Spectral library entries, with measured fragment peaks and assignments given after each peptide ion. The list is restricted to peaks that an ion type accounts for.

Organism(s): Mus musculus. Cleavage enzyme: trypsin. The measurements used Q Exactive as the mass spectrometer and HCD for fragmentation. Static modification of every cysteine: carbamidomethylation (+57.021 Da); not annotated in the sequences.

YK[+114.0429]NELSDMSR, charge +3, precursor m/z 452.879
102.055 12 immonium E
104.053 9 immonium M
112.087 2 immonium R-NH3
136.075 30 immonium Y
158.092 3 y1-NH3
175.071 2 SD-CO internal
175.119 14 y1
203.066 3 SD internal
216.097 2 NE-CO internal
219.080 3 MS internal
244.093 7 NE internal
245.125 9 y2-NH3
262.150 16 y2
316.145 2 b4-H2O^2+
325.153 2 b4^2+
393.190 46 y3
406.209 7 b2
425.208 5 b6^2+
508.218 36 y4
520.247 2 b3
577.237 7 y5-H2O
595.249 100 y5
631.278 3 b4-H2O
632.267 6 b4-NH3
649.292 21 b4
Match confidence: firm, 98%

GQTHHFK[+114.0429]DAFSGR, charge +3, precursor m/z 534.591
112.087 6 immonium R-NH3
120.081 40 immonium F
158.093 16 a2
169.061 38 b2-NH3
175.119 20 y1
186.087 56 b2
232.140 9 y2
239.114 27 TH internal
275.125 10 HH internal
285.134 9 HF internal
287.135 4 b3
302.147 3 y3-NH3
319.172 43 y3
376.173 16 THH internal
424.195 8 b4
447.725 11 y7^2+
466.240 63 y4
472.894 3 y11^3+
475.734 9 b7^2+
515.583 10 y12^3+
521.258 11 y8^2+
528.587 12 precursor-H2O^3+
537.279 66 y5
561.252 20 b5
568.766 8 b9^2+
589.788 68 y9^2+
652.305 100 y6
658.317 29 y10^2+
699.836 7 y11-H2O^2+
700.339 8 y11-H2O^2+ isotope
708.321 15 b6
708.842 51 y11^2+
894.442 25 y7
1041.514 32 y8
1178.566 22 y9
Match confidence: firm, 99%

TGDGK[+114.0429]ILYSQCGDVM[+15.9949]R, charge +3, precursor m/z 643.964
133.043 13 immonium C(cam)
136.076 99 immonium Y
159.076 14 b2
175.119 17 y1
377.154 14 y6^2+
529.272 49 y5-CH4SO
573.260 26 b5
593.267 100 y5
686.354 82 b6
689.295 97 b12-NH3^2+
753.305 94 y6
799.431 54 b7
881.358 17 y7
904.391 16 y8-CH4SO
962.487 16 b8
968.386 48 y8
1131.443 16 y9
Match confidence: firm, 99%